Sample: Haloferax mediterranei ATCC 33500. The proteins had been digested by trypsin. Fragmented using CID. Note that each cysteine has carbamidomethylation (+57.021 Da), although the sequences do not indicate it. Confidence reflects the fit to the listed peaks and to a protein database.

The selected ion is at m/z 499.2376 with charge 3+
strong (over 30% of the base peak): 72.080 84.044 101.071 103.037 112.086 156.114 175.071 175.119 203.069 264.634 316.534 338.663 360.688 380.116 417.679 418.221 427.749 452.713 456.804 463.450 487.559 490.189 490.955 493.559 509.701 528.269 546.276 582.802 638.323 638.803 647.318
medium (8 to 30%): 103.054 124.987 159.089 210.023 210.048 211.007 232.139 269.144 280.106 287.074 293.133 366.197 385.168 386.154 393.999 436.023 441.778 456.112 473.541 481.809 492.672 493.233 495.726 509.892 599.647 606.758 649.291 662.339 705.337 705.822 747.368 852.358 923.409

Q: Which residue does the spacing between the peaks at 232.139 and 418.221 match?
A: The step is 186.082; tryptophan (W) has residue mass 186.079 and matches it.

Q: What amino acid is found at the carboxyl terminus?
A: Arginine (R)

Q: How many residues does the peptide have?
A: 12 residues.

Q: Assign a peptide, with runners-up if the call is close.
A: SDEFRDTVQWGR
Estimated confidence: 99%
Close rivals: -

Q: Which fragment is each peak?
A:
| m/z | ion |
|---|---|
| 175.119 | y1 |
| 232.139 | y2 |
| 418.221 | y3 |
| 546.276 | y4 |
| 582.802 | y9^2 |
| 647.318 | y10^2 |
| 203.069 | b2 |
| 528.269 | y4-H2O |
| 638.323 | y10-H2O^2 |
| 638.803 | y10-NH3^2 |
| 175.071 | a2 |
| 493.233 | prec-H2O^3 |
| 493.559 | prec-NH3^3 |
| 72.080 | immonium V |
| 84.044 | immonium E-H2O |
| 101.071 | immonium Q |
| 112.086 | immonium R-NH3 |

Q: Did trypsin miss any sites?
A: Missed sites: 1, after R5.

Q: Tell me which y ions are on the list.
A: y1, y2, y3, y4, y9 and y10.

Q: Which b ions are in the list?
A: b2.